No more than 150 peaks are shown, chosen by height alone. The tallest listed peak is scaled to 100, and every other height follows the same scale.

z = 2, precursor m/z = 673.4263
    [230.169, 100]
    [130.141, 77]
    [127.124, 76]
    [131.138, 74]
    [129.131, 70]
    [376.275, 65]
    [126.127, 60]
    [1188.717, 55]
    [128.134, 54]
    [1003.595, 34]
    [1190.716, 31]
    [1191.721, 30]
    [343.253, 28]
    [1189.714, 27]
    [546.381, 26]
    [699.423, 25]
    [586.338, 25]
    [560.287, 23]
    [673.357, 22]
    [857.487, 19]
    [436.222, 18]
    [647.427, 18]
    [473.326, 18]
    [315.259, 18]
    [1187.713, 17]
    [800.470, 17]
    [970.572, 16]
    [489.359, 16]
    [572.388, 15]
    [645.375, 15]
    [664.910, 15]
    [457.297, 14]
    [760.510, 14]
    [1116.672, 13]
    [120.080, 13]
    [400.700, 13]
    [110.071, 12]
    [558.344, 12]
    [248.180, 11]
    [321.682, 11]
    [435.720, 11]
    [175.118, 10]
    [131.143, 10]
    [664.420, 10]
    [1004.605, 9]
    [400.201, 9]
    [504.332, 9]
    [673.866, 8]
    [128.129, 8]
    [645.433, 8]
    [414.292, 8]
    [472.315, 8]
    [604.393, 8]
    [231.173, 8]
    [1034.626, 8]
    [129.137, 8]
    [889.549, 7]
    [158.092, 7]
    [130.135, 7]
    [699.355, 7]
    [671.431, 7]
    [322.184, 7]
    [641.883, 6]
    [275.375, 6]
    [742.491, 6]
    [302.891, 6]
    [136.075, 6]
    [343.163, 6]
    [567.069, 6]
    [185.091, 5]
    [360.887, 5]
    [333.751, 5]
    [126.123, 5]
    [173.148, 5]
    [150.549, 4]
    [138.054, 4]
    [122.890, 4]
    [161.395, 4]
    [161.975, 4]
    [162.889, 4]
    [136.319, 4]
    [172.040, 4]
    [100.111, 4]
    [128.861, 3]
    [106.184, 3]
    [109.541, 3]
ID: [TMT6plex]-INELTGIK[TMT6plex]
Conf.: 99%
Modified residues: a TMT 6/10/11-plex tag on the N-terminus and a TMT 6/10/11-plex tag on K8
Molecular formula: C55[13C]8H110N12[15N]2O17
Calculated monoisotopic mass: 1344.8382 Da
Protein: 26S proteasome regulatory subunit 7 (PSMC2, A0ABI7XUM1)
Neutral mass: 1344.838 Da
Order not fixed by the main ion series: none
Ion assignments: reporter ion at 126.123 | reporter ion at 126.127 | reporter ion at 127.124 | reporter ion at 128.129 | reporter ion at 128.134 | reporter ion at 129.131 | reporter ion at 129.137 | reporter ion at 130.135 | reporter ion at 130.141 | reporter ion at 131.138 | reporter ion at 131.143 | tag ion at 230.169 | tag ion M+1 at 231.173 | a1 at 315.259 | b1 at 343.253 | y1 at 376.275 | b2 at 457.297 | y2 at 489.359 | y3 at 546.381 | a3 at 558.344 | b3 at 586.338 | y4 at 647.427 | precursor-H2O(2+) at 664.420 | precursor-NH3(2+) at 664.910 | a4 at 671.431 | b4 at 699.423 | y5 at 760.510 | b5 at 800.470 | b6 at 857.487 | y6 at 889.549 | b7 at 970.572 | y7 at 1003.595 | y7 M+1 at 1004.605

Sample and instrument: The material is from Felis catus. Conditions of this sample: material: kidney cortex. Digestion of the proteins employed trypsin. The peptides were measured on Orbitrap Fusion Lumos.